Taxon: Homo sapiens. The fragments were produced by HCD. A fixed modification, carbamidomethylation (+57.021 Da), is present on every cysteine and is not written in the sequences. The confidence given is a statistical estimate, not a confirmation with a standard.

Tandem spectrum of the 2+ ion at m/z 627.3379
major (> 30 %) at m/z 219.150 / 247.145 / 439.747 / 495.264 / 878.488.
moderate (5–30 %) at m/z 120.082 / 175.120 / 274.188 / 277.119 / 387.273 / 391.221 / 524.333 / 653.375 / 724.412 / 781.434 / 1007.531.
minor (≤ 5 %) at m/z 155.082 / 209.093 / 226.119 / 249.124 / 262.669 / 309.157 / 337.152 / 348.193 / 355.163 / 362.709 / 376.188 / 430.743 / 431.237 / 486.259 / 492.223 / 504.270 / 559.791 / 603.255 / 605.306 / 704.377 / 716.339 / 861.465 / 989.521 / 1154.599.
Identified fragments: 120.082 = F immonium; 155.082 = int(PG); 175.120 = y1; 219.150 = a2; 226.119 = int(PGA); 247.145 = b2; 249.124 = int(FE-CO); 274.188 = y2; 277.119 = int(FE); 348.193 = a3; 355.163 = int(EPGA); 362.709 = y6²⁺; 376.188 = b3; 387.273 = y3; 391.221 = y7²⁺; 430.743 = y8-H2O²⁺; 431.237 = y8-NH3²⁺; 439.747 = y8²⁺; 492.223 = int(PGAEH); 495.264 = y9-H2O²⁺; 504.270 = y9²⁺; 524.333 = y4; 605.306 = int(PGAEHI); 653.375 = y5; 724.412 = y6; 781.434 = y7; 861.465 = y8-NH3; 878.488 = y8; 989.521 = y9-H2O; 1007.531 = y9; 1154.599 = y10
Top candidate: VFEPGAEHIVR - 99%
Modified residues: none; Chemical formula: C57H88N16O16; Calculated mass: 1252.6564 Da; Bonds covered: 10 of 10; Protein: Neural cell adhesion molecule L1-like protein (CHL1, O00533); Residues: 1036-1046; Species: Homo sapiens